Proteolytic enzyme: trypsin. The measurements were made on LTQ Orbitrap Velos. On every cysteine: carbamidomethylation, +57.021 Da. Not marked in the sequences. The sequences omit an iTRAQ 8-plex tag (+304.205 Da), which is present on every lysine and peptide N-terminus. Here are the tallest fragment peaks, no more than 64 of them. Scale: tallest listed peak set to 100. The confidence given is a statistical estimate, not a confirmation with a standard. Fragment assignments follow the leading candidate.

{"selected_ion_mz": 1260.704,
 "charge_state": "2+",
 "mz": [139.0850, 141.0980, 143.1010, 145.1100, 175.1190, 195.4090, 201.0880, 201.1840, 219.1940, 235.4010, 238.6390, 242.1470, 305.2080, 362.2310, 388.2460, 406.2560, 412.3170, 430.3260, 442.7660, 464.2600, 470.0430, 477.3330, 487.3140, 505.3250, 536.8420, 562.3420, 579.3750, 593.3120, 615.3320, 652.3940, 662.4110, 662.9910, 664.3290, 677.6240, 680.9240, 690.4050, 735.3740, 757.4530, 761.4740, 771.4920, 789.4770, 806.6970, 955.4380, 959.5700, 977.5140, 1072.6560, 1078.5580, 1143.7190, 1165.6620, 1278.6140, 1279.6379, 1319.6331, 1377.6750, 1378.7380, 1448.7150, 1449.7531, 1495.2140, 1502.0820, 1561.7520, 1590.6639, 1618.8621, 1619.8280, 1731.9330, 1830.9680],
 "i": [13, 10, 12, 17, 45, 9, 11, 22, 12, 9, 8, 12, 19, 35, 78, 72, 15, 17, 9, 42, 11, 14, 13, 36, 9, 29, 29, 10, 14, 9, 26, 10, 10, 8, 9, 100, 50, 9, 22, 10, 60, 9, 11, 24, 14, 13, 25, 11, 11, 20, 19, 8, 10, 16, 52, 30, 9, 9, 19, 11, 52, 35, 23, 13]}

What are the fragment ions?
y1 +R at 175.12, y4 +FAA at 464.26, y5 +E at 593.31, y6 +A at 664.33, y7 +A at 735.37, y9 +LE at 977.51, y10 +T at 1078.56, y12 +AE at 1278.61, y13 +V at 1377.68, y14 +A at 1448.72, y16 +GI at 1618.86, y17 +L at 1731.93, y18 +V at 1830.97, b1 +T at 406.26, b2 +V at 505.33, b3 +G at 562.34, b4 +Q at 690.41, b5 +V at 789.48, b7 +LG at 959.57, b8 +I at 1072.66, b9 +A at 1143.72, b2-H2O at 487.31, a2 at 477.33, a4 at 662.41, a5 at 761.47, internal GIA at 242.15, tag ion at 305.21

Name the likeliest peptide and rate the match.
1) TVGQVLGIAVAETLEAAEFAAR: very strong

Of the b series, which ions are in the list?
b1, b2, b3, b4, b5, b7, b8 and b9.